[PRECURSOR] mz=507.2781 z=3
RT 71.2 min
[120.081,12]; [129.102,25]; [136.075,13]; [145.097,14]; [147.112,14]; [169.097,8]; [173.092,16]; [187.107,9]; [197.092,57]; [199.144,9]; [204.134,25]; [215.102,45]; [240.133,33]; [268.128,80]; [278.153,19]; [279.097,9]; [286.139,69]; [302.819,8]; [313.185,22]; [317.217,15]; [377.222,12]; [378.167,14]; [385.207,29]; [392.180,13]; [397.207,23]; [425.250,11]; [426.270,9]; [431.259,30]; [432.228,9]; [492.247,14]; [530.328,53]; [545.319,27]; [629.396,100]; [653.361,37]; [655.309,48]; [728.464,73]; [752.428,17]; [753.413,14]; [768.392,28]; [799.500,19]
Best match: KQPALDVLYDVMK
ID confidence: 99%
Modified residues: none
Formula: C69H114N16O20S
Explained intensity: 32%
Protein match: Eukaryotic translation initiation factor 3 subunit A (Eif3a, P23116)
Position in protein: 24-36
Species: Mus musculus
Order not shown by the fragments: K1-A4, L5-D6
Matched peaks:
[120.081,12] = b2-H2O(2+); [129.102,25] = y1-H2O; [136.075,13] = immonium Y; [145.097,14] = unassigned; [147.112,14] = y1; [169.097,8] = b3-NH3(2+); [173.092,16] = unassigned; [187.107,9] = unassigned; [197.092,57] = unassigned; [199.144,9] = unassigned; [204.134,25] = unassigned; [215.102,45] = unassigned; [240.133,33] = b2-NH3; [268.128,80] = unassigned; [278.153,19] = y2; [279.097,9] = unassigned; [286.139,69] = unassigned; [302.819,8] = unassigned; [313.185,22] = unassigned; [317.217,15] = unassigned; [377.222,12] = y3; [378.167,14] = int(YDV); [385.207,29] = unassigned; [392.180,13] = int(LYD); [397.207,23] = int(PALD); [425.250,11] = b4; [426.270,9] = unassigned; [431.259,30] = unassigned; [432.228,9] = unassigned; [492.247,14] = y4; [530.328,53] = unassigned; [545.319,27] = unassigned; [629.396,100] = unassigned; [653.361,37] = b6; [655.309,48] = y5; [728.464,73] = unassigned; [752.428,17] = b7; [753.413,14] = unassigned; [768.392,28] = y6; [799.500,19] = unassigned

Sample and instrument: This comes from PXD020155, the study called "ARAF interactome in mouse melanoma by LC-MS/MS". The biological material was derived from Mus musculus. Sample details: strain: NRAS-mutated mouse melanoma cells; material: cultured melanoma cells; medium: HAM F-12 with 10% fetal bovine serum; extract: anti-ARAF immunoprecipitation, on-bead tryptic digest. The protease here was trypsin. Data were collected with HCD fragmentation on Q Exactive HF-X.